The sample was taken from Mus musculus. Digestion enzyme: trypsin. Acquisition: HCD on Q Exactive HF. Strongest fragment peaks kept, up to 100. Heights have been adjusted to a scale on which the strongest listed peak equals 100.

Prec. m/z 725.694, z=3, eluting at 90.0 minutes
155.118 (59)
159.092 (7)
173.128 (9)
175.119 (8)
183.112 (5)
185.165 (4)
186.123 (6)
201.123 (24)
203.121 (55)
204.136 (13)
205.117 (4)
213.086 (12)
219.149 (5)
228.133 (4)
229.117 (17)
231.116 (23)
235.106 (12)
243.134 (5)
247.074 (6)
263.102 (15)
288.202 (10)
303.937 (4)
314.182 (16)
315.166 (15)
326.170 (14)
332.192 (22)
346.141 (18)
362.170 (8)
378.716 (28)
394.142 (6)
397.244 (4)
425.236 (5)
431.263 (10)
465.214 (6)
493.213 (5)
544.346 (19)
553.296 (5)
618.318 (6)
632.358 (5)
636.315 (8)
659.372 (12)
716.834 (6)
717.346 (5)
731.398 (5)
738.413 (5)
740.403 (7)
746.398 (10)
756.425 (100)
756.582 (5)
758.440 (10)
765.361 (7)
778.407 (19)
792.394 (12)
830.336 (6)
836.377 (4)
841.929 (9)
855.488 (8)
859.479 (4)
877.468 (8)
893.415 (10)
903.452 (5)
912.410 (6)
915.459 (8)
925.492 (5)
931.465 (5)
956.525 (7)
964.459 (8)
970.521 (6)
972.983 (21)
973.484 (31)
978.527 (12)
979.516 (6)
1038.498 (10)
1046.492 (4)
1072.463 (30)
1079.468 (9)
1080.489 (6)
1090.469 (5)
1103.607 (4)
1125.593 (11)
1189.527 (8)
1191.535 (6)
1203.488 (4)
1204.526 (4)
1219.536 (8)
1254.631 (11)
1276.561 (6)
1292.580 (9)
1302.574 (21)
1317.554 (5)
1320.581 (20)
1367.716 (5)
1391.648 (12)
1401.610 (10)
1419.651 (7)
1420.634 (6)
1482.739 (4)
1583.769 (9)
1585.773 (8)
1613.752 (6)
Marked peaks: 173.128: VT-CO internal | 183.112: VT-H2O internal | 186.123: y2-H2O | 201.123: VT internal | 203.121: a2 | 204.136: y2 | 213.086: PD internal | 228.133: VQ internal | 229.117: DL internal | 231.116: b2 | 235.106: DF-CO internal | 247.074: MD internal | 263.102: DF internal | 314.182: y3-H2O | 315.166: y3-NH3 | 326.170: PDL internal | 332.192: y3 | 346.141: b3 | 362.170: DFV internal | 378.716: y7++ | 394.142: MDF internal | 425.236: VPDL internal | 431.263: y4 | 465.214: a4 | 493.213: b4 | 544.346: y5 | 553.296: PDLVQ internal | 659.372: y6 | 738.413: y7-H2O | 756.425: y7 | 792.394: y14++ | 841.929: y15++ | 855.488: y8 | 915.459: y16++ | 956.525: y9 | 964.459: y17-NH3++ | 972.983: y17++ | 973.484: y17++ 13C | 1038.498: y18++ | 1072.463: b9 | 1103.607: y10 | 1191.535: a10 | 1219.536: b10 | 1254.631: y11 | 1292.580: a11 | 1302.574: b11-H2O | 1320.581: b11 | 1367.716: y12 | 1391.648: a12 | 1401.610: b12-H2O | 1419.651: b12 | 1482.739: y13 | 1583.769: y14
Matches:
  VMDFVTDLEFTVPDLVQGK plus a sodium ion in place of a proton (+21.982 Da), site not determined	strong, 90%
Protein: Titin (Ttn, A2ASS6)
Position in protein: 15326-15344
Taxon: Mus musculus
Measured neutral mass: 2174.060 Da